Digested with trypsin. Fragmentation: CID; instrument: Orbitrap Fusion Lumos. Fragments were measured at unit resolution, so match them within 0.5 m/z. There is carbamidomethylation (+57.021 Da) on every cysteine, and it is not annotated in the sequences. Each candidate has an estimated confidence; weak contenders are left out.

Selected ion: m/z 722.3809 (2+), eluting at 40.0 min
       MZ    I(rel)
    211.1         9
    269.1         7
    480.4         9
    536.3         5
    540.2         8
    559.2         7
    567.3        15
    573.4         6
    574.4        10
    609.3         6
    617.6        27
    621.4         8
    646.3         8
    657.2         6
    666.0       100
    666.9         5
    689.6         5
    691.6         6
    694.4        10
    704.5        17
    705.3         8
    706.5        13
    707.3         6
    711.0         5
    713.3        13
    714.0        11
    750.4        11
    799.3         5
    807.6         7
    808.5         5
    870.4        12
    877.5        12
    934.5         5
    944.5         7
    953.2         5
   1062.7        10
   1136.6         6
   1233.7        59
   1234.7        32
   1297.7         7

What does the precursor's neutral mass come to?
1442.747 Da. Working: subtract the proton mass 1.00728 from the m/z, then multiply by 2.

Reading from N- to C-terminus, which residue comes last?
Lysine, K.

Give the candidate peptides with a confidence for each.
#1 IPPCVSTDVGGTLK (prob. 99%)

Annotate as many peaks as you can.
ion	m/z
b2	211.1
b5	567.3
y6	574.4
y12(2+)	617.6
y13(2+)	666.0
precursor-H2O(2+)	713.3
b8	870.4
y9	877.5
y11	1136.6
y12	1233.7
y12+i	1234.7
b13	1297.7

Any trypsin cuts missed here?
It has none.

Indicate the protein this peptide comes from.
LytR/CpsA/Psr regulator C-terminal domain-containing protein (H641_04799, U1EYZ1), residues 45 to 58 (other genes whose proteins hold it: 1).

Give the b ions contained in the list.
b2, b5, b8 and b13.

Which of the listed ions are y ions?
y6, y9, y11, y12 and y13.